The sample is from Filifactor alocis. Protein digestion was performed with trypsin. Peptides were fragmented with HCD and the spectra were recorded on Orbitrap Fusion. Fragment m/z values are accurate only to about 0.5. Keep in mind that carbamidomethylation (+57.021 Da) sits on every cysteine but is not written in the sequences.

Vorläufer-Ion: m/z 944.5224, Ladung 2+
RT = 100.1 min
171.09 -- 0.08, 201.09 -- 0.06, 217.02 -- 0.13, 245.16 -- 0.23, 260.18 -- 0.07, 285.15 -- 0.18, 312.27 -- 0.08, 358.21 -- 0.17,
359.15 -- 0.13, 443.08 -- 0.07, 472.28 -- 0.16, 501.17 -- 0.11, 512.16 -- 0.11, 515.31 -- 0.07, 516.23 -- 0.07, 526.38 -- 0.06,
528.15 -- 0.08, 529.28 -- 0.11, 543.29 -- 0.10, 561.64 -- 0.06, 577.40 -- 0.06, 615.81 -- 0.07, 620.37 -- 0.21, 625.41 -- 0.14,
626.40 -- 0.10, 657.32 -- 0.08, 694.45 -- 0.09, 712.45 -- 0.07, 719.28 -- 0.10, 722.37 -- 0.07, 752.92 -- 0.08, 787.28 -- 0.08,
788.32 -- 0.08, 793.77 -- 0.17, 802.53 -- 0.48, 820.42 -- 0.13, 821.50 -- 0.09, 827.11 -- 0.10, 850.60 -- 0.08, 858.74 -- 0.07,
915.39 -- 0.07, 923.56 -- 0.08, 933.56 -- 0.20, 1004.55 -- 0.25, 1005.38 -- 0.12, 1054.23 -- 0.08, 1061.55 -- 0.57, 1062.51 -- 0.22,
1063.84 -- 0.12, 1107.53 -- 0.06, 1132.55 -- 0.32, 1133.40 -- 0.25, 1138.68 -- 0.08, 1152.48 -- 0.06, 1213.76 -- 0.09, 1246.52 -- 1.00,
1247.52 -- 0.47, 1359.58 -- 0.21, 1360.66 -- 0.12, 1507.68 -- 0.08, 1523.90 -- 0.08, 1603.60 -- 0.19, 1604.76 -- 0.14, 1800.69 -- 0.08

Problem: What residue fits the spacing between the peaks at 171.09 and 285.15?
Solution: The spacing of 114.06 matches asparagine (N), whose residue mass is 114.04.

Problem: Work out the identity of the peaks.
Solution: y12 (1246.52), y10 (1061.55), y15²⁺ (802.53), y12 isotope (1247.52), y11 (1132.55), y9 (1004.55), y11 isotope (1133.40), y10 isotope (1062.51), y5 (620.37), y13 (1359.58), y8 (933.56), y15 (1603.60), b3 (285.15), b6-NH3 (625.41), y15 isotope (1604.76), y7 (820.42), y9 isotope (1005.38), y13 isotope (1360.66), a5 (501.17), b5 (529.28), b5-NH3 (512.16), y6 (719.28), b8 (827.11), y16-H2O²⁺ (850.60), b2 (171.09), y2 (260.18), y8-H2O (915.39), b12-NH3 (1152.48)

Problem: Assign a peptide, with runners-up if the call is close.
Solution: VANPFINAGALTVCSLLK
Certainty: 99%

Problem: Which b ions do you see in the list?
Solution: b2, b3, b5 and b8.

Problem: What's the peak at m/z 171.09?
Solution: The ion b2 gives the peak at m/z 171.09; it corresponds to the first 2 residues (VA), charge 1+.

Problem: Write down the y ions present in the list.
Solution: y2, y5, y6, y7, y8, y9, y10, y11, y12, y13 and y15.

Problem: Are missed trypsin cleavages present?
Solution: No missed sites.